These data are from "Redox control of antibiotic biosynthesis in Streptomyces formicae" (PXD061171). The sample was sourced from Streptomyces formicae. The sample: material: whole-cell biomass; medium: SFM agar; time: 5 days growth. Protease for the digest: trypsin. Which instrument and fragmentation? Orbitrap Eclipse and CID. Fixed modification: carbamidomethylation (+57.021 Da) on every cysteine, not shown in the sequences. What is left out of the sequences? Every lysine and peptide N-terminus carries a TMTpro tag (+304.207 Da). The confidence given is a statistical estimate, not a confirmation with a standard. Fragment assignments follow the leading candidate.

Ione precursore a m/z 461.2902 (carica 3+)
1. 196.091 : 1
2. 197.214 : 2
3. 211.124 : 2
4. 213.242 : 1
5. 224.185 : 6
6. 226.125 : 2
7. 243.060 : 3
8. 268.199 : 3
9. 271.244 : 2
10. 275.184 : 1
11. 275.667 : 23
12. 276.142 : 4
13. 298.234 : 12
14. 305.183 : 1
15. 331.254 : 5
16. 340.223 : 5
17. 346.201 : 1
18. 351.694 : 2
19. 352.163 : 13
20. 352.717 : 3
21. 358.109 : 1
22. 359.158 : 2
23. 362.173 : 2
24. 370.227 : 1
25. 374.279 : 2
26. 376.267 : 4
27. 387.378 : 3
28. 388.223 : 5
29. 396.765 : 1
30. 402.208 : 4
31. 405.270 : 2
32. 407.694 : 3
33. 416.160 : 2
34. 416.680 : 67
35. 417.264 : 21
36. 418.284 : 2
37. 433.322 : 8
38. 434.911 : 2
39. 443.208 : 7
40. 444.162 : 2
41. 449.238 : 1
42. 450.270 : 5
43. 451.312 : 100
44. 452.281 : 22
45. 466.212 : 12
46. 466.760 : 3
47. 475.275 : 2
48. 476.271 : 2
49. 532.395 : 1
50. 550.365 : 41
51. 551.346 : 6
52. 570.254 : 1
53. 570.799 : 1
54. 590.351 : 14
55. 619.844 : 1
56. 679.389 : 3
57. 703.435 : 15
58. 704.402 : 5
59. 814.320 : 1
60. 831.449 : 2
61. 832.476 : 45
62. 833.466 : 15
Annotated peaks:
m/z 340.223: y3++
m/z 396.765: y4++
m/z 590.351: b3
m/z 703.435: b4
m/z 832.476: b5
m/z 833.466: b5 13C
Possible sequences: {"GIDLEVK": 0.50, "GLDLEVK": 0.50}
The I/L forms fit the peaks equally well.